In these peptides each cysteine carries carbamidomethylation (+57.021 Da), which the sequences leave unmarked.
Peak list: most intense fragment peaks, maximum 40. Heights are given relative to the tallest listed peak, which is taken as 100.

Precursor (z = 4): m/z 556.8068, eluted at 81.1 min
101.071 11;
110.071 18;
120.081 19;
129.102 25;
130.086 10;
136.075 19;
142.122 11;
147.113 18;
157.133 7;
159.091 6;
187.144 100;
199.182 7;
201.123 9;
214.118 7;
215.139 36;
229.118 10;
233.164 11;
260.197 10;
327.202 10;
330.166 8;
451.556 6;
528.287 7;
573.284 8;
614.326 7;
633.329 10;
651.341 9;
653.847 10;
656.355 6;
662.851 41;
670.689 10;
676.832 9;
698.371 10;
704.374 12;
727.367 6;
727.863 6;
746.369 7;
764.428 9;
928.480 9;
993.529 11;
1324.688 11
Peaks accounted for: 147.113 [y1 +K], 651.341 [y6], 764.428 [y7 +I], 993.529 [y9 +TQ], 614.326 [y11++ +PH], 1324.688 [y12 +P], 662.851 [y12++], 670.689 [y18+++], 704.374 [y19+++ +T], 215.139 [b2 +IT], 129.102 [y1-H2O], 130.086 [y1-NH3], 633.329 [y6-H2O], 653.847 [y12-H2O++], 187.144 [a2], 201.123 [LD-CO internal], 229.118 [LD internal], 330.166 [TLD internal], 101.071 [imm(Q)], 110.071 [imm(H)], 120.081 [imm(F)]
ID: ITLDTDKLPPHTQIFQAGTK, probability 0.90
Explained intensity: 71% | Bond coverage: 8 of 19 | Residues the ladder does not order: L3-L8, P10-H11, T12-Q13, F15-T19

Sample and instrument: Enzyme used for proteolysis: trypsin. Tandem mass spectra were obtained by HCD.